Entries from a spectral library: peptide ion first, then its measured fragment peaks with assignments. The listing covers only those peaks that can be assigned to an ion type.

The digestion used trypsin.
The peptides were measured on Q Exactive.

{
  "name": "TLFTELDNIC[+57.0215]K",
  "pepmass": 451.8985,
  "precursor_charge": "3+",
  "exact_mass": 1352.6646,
  "ms2": [[120.081, 100, "F immonium"], [187.145, 76, "a2"], [307.144, 47, "y2"], [215.140, 39, "b2"], [129.103, 37, "y1-H2O"], [102.056, 20, "E immonium"], [230.077, 16, "internal-DN"], [147.113, 16, "y1"], [231.113, 15, "internal-FT-H2O"], [133.043, 14, "C(cam) immonium"], [221.128, 12, "internal-FT-CO"], [249.124, 12, "internal-FT"], [343.161, 10, "internal-LDN"], [534.268, 8, "y4"], [649.299, 8, "y5"], [197.130, 7, "b2-H2O"], [420.230, 7, "y3"]]
}
Est. probability: 0.99

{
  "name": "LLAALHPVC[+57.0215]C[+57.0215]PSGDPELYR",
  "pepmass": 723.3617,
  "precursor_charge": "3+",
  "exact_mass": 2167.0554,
  "ms2": [[677.364, 100, "y5"], [199.181, 45, "a2"], [110.072, 38, "H immonium"], [136.076, 20, "Y immonium"], [1033.500, 19, "y9"], [175.119, 16, "y1"], [227.176, 15, "b2"], [393.225, 11, "internal-AALH"], [1549.678, 10, "y13"], [133.043, 8, "C(cam) immonium"], [451.269, 8, "y3"], [235.119, 6, "internal-HP"], [619.390, 6, "b6"], [849.411, 6, "y7"], [185.092, 5, "internal-PS"], [357.142, 5, "internal-PSGD"], [322.187, 5, "internal-ALH"], [227.103, 5, "internal-PE"], [169.134, 5, "internal-PV-CO"], [197.129, 5, "internal-PV"], [340.186, 5, "internal-PEL"], [256.165, 4, "internal-LAA"], [158.093, 4, "y1-NH3"], [488.283, 4, "b9²⁺"], [936.450, 3, "y8"], [660.338, 3, "b12²⁺"], [251.150, 2, "internal-LH"]]
}
Est. probability: 0.99

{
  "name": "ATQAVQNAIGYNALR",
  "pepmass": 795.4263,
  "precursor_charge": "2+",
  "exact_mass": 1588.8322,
  "ms2": [[1119.593, 100, "y10"], [101.071, 86, "Q immonium"], [693.361, 45, "y6"], [991.518, 43, "y9"], [877.502, 40, "y8"], [283.140, 28, "b3-H2O"], [200.104, 28, "internal-QA"], [1102.563, 27, "y10-NH3"], [372.190, 24, "b4"], [301.151, 20, "b3"], [155.082, 20, "b2-H2O"], [175.119, 19, "y1"]]
}
Est. probability: 0.99